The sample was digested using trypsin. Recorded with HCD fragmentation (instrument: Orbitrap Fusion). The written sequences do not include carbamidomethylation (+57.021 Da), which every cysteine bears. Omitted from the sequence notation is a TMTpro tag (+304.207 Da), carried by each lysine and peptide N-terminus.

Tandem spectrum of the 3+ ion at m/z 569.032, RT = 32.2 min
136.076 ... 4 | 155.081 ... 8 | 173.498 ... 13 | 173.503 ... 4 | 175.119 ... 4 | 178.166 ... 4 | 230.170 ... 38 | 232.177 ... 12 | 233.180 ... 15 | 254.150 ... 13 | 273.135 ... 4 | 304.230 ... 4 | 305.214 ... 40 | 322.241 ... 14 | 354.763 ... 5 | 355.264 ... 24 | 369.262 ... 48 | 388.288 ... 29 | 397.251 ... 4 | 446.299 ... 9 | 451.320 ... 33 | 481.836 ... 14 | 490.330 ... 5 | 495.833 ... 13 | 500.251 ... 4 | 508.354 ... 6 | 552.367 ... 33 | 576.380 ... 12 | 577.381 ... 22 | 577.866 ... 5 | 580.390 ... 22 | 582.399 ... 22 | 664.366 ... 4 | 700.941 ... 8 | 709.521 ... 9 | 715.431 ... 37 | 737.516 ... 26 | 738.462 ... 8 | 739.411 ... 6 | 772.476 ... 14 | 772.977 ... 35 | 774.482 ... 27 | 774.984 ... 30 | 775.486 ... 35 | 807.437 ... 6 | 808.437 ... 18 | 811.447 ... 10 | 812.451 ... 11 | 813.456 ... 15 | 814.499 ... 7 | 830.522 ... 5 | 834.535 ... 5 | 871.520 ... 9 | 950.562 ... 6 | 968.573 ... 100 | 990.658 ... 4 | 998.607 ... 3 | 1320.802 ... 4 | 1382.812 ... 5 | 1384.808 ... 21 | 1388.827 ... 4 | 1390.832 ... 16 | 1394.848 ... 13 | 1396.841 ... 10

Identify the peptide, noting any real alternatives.
KPGVYTK
Assignment confidence: near certain

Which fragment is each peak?
immonium Y = 136.076, internal PGV = 254.150, tag ion = 305.214, b1++ = 369.262, b3++ = 446.299, y1 = 451.320, b4++ = 495.833, y2 = 552.367, a1 = 709.521, y3 = 715.431, b1 = 737.516, y4 = 814.499, y5 = 871.520, y6-H2O = 950.562, y6 = 968.573, b4 = 990.658

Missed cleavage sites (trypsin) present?
It has none.

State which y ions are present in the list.
y1, y2, y3, y4, y5 and y6.